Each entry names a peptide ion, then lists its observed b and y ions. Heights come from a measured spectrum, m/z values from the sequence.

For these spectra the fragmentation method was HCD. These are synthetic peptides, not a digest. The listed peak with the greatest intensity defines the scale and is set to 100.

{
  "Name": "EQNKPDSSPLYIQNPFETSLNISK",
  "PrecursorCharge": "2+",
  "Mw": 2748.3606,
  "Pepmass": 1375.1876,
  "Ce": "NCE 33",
  "ms2": {"234.145": [54, "y2"], "347.229": [46, "y3"], "461.272": [60, "y4"], "597.299": [30, "b5"], "661.388": [37, "y6"], "762.436": [74, "y7"], "886.390": [42, "b8"], "891.478": [51, "y8"], "1135.599": [100, "y10"], "1249.642": [42, "y11"]}
}

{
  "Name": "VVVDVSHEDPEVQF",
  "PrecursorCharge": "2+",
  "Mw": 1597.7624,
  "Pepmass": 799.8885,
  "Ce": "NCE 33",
  "ms2": {"166.086": [27, "y1"], "199.144": [66, "b2"], "294.145": [42, "y2"], "298.213": [7, "b3"], "393.213": [5, "y3"], "413.239": [19, "b4"], "490.738": [6, "b9 2+"], "512.308": [5, "b5"], "539.264": [4, "b10 2+"], "599.340": [4, "b6"], "603.786": [6, "b11 2+"], "619.309": [10, "y5"], "736.399": [11, "b7"], "865.441": [28, "b8"], "980.468": [100, "b9"], "1000.437": [1, "y8"], "1077.521": [6, "b10"], "1087.469": [2, "y9"], "1206.564": [97, "b11"], "1301.564": [3, "y11"], "1305.632": [35, "b12"], "1400.633": [4, "y12"], "1433.691": [1, "b13"]}
}

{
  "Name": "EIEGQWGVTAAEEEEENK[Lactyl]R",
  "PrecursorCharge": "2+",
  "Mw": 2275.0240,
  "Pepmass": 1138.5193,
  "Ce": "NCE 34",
  "ms2": {"175.119": [100, "y1"], "243.134": [16, "b2"], "489.278": [19, "y3"], "743.336": [24, "b6"], "1134.491": [47, "y8"], "1205.528": [61, "y9"], "1276.565": [42, "y10"], "1377.613": [92, "y11"], "1533.703": [57, "y13"], "1719.782": [38, "y14"]}
}

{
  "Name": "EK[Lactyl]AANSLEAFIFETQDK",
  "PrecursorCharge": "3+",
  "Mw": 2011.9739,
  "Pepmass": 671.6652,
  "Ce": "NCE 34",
  "ms2": {"147.113": [9, "y1"], "262.140": [17, "y2"], "330.166": [14, "b2"], "337.161": [5, "b6 2+"], "390.198": [16, "y3"], "393.703": [14, "b7 2+"], "401.203": [13, "b3"], "458.225": [22, "b8 2+"], "472.240": [7, "b4"], "491.246": [47, "y4"], "493.743": [7, "b9 2+"], "586.283": [13, "b5"], "620.289": [30, "y5"], "673.315": [50, "b6"], "767.357": [100, "y6"], "786.399": [10, "b7"], "880.441": [41, "y7"], "915.442": [8, "b8"], "986.479": [13, "b9"], "1027.510": [24, "y8"], "1098.547": [16, "y9"], "1133.547": [3, "b10"], "1227.589": [11, "y10"]}
}